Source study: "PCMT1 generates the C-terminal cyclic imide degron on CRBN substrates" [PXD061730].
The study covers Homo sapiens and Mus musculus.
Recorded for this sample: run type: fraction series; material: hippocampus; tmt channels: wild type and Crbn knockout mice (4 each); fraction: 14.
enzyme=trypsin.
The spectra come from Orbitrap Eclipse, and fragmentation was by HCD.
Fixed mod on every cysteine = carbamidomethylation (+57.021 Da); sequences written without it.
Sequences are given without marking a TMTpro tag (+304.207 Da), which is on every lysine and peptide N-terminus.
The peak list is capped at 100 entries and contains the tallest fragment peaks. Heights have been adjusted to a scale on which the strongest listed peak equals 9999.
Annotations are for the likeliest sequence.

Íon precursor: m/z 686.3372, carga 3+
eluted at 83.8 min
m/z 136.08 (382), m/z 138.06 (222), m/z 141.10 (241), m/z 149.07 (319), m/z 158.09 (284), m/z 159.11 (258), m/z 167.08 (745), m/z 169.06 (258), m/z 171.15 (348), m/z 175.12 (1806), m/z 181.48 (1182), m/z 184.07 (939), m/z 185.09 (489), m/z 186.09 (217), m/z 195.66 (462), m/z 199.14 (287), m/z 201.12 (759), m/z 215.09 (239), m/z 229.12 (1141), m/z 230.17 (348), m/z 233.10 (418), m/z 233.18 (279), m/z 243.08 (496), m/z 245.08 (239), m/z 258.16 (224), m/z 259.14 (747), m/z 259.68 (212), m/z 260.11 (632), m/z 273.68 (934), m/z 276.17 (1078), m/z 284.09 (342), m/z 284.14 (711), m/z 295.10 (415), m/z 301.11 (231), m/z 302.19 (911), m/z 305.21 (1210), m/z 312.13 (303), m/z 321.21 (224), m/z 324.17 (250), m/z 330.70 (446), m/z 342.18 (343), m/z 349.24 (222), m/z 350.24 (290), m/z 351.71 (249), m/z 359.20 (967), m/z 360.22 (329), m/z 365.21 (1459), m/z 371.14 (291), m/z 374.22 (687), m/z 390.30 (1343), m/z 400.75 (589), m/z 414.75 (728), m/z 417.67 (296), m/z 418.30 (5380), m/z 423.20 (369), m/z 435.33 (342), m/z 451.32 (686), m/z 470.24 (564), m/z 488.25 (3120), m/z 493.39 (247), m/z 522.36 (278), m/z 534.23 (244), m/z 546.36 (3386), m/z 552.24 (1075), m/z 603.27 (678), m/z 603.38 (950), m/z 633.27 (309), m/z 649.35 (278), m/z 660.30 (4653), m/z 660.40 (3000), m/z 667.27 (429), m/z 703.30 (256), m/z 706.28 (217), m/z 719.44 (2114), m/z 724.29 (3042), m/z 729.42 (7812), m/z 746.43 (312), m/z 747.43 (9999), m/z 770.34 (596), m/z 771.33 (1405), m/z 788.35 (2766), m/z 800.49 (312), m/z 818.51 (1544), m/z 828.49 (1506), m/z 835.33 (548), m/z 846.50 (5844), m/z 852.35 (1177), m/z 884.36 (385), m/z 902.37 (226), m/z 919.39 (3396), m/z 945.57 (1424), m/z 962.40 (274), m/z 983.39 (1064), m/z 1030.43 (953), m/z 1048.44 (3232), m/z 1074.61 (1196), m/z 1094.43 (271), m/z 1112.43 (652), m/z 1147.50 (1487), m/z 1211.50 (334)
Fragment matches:
158.09 y1-NH3
171.15 VV-CO internal
175.12 y1
186.09 QG internal
199.14 VV internal
201.12 VE-CO internal
229.12 VE internal
245.08 DE internal
258.16 y2-H2O
259.14 y2-NH3
260.11 MQ internal
276.17 y2
301.11 QGD internal
305.21 intact tag
359.20 y3-CH4SO
390.30 a1
417.67 y7-H2O 2+
418.30 b1
423.20 y3
488.25 y4-CH4SO
534.23 y4-H2O
546.36 b2
552.24 y4
603.27 y5-CH4SO
603.38 b3
660.30 y6-CH4SO
660.40 b4
667.27 y5
706.28 y6-H2O
719.44 a5
724.29 y6
729.42 b5-H2O
747.43 b5
788.35 y7-CH4SO
818.51 a6
828.49 b6-H2O
835.33 y7-NH3
846.50 b6
852.35 y7
919.39 y8-CH4SO
945.57 b7
983.39 y8
1048.44 y9-CH4SO
1074.61 b8
1094.43 y9-H2O
1112.43 y9
1147.50 y10-CH4SO
1211.50 y10
Call: IQGGSVVEMQGDEM(+15.99)TR
Assignment confidence: secure, 99%
Lower-ranked matches: none
Mods: oxidation on M14; Monoisotopic mass: 2055.9890 Da; Error: +0.4 ppm; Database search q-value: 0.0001